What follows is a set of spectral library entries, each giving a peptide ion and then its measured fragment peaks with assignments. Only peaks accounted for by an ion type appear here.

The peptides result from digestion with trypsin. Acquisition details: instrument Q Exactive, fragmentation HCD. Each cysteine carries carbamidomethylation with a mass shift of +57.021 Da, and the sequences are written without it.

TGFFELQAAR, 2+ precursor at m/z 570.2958
120.081 -> 1000 imm. F
131.082 -> 49 a2
159.077 -> 80 b2
175.119 -> 174 y1
246.154 -> 34 y2
249.123 -> 51 internal-FE-28
267.150 -> 114 internal-FF-28
277.118 -> 95 internal-FE
288.135 -> 33 b3-18
295.144 -> 45 internal-FF
306.146 -> 147 b3
317.194 -> 78 y3
445.252 -> 135 y4
558.337 -> 311 y5
561.783 -> 51 prec-17(2+)
687.379 -> 409 y6
834.448 -> 568 y7
981.511 -> 100 y8
1038.529 -> 82 y9
Est. probability: 0.99

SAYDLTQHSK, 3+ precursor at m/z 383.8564
110.072 -> 107 imm. H
129.102 -> 257 y1-18
131.082 -> 730 a2
136.076 -> 1000 imm. Y
147.113 -> 61 y1
159.077 -> 156 b2
225.099 -> 58 internal-HS
234.145 -> 62 y2
251.103 -> 110 internal-YD-28
279.097 -> 145 internal-YD
371.205 -> 164 y3
481.254 -> 51 y4-18
482.240 -> 58 y4-17
499.263 -> 55 y4
600.310 -> 225 y5
713.394 -> 143 y6
810.410 -> 45 y7-18
828.420 -> 189 y7
Est. probability: 0.99